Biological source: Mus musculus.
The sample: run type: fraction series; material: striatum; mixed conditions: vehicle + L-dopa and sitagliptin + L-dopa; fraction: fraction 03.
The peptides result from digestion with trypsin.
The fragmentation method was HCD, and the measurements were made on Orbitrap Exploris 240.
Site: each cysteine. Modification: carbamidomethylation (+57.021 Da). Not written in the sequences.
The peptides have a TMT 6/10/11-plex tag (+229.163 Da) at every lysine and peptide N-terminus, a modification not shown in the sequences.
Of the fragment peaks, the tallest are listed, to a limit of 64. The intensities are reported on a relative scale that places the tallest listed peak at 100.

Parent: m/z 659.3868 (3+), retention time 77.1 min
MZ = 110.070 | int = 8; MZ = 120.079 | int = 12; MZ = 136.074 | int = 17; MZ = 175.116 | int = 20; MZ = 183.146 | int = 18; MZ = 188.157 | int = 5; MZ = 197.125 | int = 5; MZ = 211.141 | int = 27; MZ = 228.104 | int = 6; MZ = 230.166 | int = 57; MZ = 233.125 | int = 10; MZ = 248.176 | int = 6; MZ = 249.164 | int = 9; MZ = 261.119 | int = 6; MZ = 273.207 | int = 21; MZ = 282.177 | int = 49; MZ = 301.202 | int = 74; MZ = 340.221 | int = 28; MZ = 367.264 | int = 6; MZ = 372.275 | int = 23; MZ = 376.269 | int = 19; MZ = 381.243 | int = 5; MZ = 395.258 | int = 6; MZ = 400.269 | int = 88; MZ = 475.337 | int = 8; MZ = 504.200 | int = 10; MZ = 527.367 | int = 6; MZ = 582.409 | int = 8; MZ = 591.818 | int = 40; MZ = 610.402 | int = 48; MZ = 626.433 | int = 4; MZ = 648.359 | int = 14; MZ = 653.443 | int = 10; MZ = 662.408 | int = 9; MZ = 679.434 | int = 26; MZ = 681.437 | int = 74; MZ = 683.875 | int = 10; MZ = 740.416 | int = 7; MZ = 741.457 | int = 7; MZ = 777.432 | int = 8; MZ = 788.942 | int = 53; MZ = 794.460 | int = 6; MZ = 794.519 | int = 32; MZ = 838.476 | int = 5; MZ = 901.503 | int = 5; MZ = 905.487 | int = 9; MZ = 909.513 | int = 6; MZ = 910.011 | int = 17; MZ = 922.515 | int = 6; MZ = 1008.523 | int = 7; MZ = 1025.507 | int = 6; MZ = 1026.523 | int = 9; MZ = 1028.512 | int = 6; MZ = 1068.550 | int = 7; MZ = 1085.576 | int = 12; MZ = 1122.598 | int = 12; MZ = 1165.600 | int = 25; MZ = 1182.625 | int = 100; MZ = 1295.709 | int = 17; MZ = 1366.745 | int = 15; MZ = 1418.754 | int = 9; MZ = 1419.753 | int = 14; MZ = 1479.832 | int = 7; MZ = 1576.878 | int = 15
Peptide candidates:
#1 AVPLALPYQDFKR: near certain
Mods: only the fixed ones
Chemical formula: C88[13C]8H152N20[15N]2O22
Measured neutral mass: 1975.139 Da
Order not fixed by the main ion series: F11-K12
Peak annotations: 1182.625 [y7]; 400.269 [b2]; 681.437 [b5]; 301.202 [b1]; 230.166 [intact tag]; 788.942 [y11 2+]; 282.177 [internal PLA]; 610.402 [b4]; 591.818 [y7 2+]; 794.519 [b6]; 340.221 [y3 2+]; 211.141 [internal PL]; 679.434 [y3]; 1165.600 [y7-NH3]; 372.275 [a2]; 273.207 [a1]; 175.116 [y1]; 183.146 [internal PL-CO]; 1295.709 [y8]; 136.074 [immonium Y]; 1366.745 [y9]; 1576.878 [y11]; 648.359 [y8 2+]; 1085.576 [y6]; 120.079 [immonium F]; 233.125 [internal PY-CO]; 504.200 [internal PYQD]; 653.443 [a5]; 683.875 [y9 2+]; 662.408 [y3-NH3]; 905.487 [y5-NH3]; 582.409 [a4]; 777.432 [y4-NH3]; 740.416 [y10 2+]; 1479.832 [y10]; 1068.550 [y6-NH3]; 1008.523 [internal PYQDFK]; 922.515 [y5]; 395.258 [internal PLAL]; 261.119 [internal PY]; 794.460 [y4]; 197.125 [internal VP]; 381.243 [internal VPLA]; 838.476 [y12 2+]